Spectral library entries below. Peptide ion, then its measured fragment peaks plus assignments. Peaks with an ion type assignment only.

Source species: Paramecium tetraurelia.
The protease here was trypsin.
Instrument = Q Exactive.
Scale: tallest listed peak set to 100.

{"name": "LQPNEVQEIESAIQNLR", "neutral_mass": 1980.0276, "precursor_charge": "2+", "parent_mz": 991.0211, "mz": [175.119,212.104,225.125,242.151,341.146,402.247,440.215,530.304,568.273,643.395,697.313,801.457,870.446,930.496,1043.574,1172.634,1300.680,1399.743], "I": [9,33,10,28,82,14,44,12,31,12,13,37,93,86,43,80,100,12], "ann": ["y1","int(PN)","b2-17","b2","int(PNE)","y3","int(PNEV)","y4","int(PNEVQ)","y5","int(PNEVQE)","y7","y15^2","y8","y9","y10","y11","y12"]}
ID confidence: 0.99